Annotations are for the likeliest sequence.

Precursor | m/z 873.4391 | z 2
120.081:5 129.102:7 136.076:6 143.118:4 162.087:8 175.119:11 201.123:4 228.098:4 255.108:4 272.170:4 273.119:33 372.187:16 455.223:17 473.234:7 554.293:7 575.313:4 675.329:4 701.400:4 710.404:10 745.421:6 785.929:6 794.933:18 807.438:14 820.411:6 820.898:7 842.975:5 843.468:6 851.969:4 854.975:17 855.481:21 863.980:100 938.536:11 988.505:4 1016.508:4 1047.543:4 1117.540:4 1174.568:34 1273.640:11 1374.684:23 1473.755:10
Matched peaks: 175.12 is y1, 201.12 is int(VT), 255.11 is b2-18, 273.12 is b2, 372.19 is b3, 455.22 is b4-18, 473.23 is b4, 554.29 is b5-18, 575.31 is y5, 745.42 is y7, 988.51 is y9, 1117.54 is y10, 1174.57 is y11, 1273.64 is y12, 1374.68 is y13, 1473.76 is y14
Possible peptides:
- (+57.02)-SQVTVGENEGIESALR: 0.70

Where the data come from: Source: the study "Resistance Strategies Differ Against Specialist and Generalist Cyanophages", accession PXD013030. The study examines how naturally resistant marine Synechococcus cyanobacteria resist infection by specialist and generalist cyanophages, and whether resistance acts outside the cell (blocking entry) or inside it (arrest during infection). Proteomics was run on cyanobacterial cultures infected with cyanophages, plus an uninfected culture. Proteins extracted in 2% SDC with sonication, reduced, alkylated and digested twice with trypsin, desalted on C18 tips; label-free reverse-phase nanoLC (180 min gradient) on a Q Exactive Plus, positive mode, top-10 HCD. Conditions of this sample: organism: Synechococcus; treatment: cyanophage infection. The protease here was trypsin. Fragmentation mode: HCD.